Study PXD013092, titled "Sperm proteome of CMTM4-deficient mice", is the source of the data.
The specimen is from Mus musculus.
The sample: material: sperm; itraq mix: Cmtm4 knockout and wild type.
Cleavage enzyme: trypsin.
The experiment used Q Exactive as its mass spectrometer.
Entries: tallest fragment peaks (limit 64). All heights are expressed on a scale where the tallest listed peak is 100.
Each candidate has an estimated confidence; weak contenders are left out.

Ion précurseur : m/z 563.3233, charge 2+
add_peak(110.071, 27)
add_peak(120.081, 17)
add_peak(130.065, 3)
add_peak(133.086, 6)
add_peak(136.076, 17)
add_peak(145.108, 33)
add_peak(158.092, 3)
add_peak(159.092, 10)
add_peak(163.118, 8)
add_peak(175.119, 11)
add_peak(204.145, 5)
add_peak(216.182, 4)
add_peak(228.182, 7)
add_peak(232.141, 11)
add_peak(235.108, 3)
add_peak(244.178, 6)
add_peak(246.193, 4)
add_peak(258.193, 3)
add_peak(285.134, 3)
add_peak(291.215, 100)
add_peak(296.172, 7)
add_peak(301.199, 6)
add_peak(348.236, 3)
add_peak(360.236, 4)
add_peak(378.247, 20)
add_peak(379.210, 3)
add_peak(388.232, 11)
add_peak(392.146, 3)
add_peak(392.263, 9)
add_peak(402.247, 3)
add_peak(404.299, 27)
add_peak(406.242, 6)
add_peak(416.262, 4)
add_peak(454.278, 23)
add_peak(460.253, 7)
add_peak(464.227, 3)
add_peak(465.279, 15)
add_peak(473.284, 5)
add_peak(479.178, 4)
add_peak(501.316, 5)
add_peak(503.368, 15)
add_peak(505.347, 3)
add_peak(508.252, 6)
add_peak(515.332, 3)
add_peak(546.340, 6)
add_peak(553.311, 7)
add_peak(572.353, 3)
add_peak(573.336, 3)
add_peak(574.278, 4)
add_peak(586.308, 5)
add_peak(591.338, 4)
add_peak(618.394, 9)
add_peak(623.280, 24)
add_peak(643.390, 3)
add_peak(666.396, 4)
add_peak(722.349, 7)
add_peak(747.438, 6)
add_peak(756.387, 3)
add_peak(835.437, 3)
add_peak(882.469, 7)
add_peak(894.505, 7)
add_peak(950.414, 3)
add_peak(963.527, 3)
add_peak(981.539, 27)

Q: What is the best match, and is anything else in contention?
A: [+144.1021]-SFEDVLK[+144.1021]
Estimated probability: 99%

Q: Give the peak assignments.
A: [(120.081, "immonium F"), (145.108, "whole tag"), (204.145, "a1"), (232.141, "b1"), (291.215, "y1"), (379.210, "b2"), (392.146, "FED internal"), (404.299, "y2"), (503.368, "y3"), (508.252, "b3"), (618.394, "y4"), (623.280, "b4"), (722.349, "b5"), (747.438, "y5"), (835.437, "b6"), (894.505, "y6")]

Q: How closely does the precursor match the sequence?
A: Error -0.1 ppm vs. calculated m/z 563.3233.

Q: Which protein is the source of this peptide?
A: EF-hand domain-containing family member B (Efhb, Q8CDU5), residues 425 to 431.

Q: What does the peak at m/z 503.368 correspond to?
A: The ion y3 gives the peak at m/z 503.368; it corresponds to the last 3 residues (VLK), charge 1+.